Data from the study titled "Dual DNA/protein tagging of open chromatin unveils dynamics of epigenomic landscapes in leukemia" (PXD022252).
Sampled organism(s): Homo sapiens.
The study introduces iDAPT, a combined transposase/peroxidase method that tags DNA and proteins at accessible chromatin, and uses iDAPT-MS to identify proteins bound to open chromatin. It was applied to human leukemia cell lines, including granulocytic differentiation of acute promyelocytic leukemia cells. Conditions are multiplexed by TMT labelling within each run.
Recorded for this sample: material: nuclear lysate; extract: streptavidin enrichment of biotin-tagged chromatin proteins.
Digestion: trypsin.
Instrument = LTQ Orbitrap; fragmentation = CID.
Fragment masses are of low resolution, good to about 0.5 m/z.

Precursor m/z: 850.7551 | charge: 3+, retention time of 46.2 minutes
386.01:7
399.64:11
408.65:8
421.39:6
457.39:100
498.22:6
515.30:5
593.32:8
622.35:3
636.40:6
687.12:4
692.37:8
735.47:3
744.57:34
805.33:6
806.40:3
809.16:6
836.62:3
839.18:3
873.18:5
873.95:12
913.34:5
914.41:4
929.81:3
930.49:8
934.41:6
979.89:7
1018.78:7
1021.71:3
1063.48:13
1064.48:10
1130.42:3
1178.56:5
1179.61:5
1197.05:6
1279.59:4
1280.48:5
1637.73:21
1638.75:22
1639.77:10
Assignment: [TMT6plex]-REPGEN[Deamidated]GTSLTDEELVTMSVR
Confidence: 0.98
PTMs: a TMT 6/10/11-plex tag on the N-terminus and deamidation on N6 | Formula: C102[13C]4H177N28[15N]O41S | Theoretical neutral mass: 2549.2482 Da | Error: -1.9 ppm | Intensity explained: 78% | Backbone bonds with an ion: 11 of 20 | Protein: Transcription factor MafG (MAFG, O15525)
Identified fragments: 386.01 [b1], 399.64 [b5 2+], 457.39 [b6 2+], 498.22 [b2-NH3], 515.30 [b2], 593.32 [y5], 636.40 [b10 2+], 687.12 [b11 2+], 692.37 [y6], 735.47 [b12-H2O 2+], 744.57 [b12 2+], 805.33 [y7], 806.40 [y7 M+1], 913.34 [b6], 914.41 [b6 M+1], 929.81 [b15 2+], 934.41 [y8], 1018.78 [y19 2+], 1063.48 [y9], 1064.48 [y9 M+1], 1178.56 [y10], 1179.61 [b20-H2O 2+], 1279.59 [y11], 1637.73 [y15], 1638.75 [y15 M+1]